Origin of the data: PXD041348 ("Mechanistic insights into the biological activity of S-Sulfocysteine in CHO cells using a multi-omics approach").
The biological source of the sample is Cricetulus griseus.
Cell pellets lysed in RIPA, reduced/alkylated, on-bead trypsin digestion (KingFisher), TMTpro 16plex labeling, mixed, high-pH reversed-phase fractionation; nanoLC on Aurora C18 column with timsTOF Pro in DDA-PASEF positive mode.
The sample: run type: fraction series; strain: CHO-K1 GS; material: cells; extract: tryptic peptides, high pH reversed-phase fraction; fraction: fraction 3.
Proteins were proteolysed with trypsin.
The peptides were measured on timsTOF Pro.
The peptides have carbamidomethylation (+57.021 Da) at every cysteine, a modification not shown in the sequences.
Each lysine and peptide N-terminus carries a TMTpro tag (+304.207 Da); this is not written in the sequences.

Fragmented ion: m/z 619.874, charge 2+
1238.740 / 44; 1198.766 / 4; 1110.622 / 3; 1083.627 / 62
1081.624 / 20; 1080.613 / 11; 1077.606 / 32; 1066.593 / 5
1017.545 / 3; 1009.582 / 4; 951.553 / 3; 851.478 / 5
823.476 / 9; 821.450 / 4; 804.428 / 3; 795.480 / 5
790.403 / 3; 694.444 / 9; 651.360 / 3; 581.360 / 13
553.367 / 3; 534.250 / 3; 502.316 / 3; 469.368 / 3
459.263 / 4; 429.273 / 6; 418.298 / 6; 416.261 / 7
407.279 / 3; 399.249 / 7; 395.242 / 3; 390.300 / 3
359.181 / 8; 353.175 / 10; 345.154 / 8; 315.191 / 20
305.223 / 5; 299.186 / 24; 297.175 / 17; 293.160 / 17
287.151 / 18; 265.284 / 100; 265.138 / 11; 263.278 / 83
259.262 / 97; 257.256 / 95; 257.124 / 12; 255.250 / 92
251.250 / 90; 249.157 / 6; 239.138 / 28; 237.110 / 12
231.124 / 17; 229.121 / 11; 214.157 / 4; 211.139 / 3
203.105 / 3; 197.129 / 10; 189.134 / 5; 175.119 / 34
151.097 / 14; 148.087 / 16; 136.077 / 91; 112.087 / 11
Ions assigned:
136.08  imm Y
1238.74  precursor
175.12  y1
581.36  b2
112.09  imm R-NH3
694.44  b3
416.26  y3
418.30  b1
821.45  y6
553.37  a2
804.43  y6-NH3
390.30  a1
951.55  b5
Potential peptides: {"LYLEQLR": "90%"}
Modified residues: only the fixed ones; Chemical formula: C51[13C]7H96N12[15N]2O15; Explained intensity: 18%; Measured neutral mass: 1237.733 Da; Order taken from the database: none